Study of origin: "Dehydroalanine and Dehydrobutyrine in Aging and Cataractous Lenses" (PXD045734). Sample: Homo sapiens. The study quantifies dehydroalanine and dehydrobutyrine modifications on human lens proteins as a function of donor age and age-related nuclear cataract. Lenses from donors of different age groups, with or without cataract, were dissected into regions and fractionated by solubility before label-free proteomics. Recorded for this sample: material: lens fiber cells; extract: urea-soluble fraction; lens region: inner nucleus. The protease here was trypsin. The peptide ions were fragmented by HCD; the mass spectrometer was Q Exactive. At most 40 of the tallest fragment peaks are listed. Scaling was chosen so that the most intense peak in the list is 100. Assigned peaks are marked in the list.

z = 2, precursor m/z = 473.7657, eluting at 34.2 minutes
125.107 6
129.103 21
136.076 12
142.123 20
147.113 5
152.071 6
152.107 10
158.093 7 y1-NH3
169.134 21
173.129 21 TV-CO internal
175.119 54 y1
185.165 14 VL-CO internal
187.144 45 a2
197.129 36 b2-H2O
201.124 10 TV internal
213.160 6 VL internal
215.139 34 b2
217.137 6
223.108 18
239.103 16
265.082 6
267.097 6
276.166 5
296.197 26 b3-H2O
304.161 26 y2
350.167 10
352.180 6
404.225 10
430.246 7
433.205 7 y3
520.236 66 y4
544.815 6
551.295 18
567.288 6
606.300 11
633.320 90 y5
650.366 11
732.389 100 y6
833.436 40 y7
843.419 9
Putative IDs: {"LTVLSEER": "99%"}
Mods: none | Elemental formula: C40H71N11O15 | Theoretical neutral mass: 945.5131 Da | Precursor mass error: +3.9 ppm | Explained intensity: 70% | Bond coverage: 7 of 7 | Residues whose order the peaks leave open: none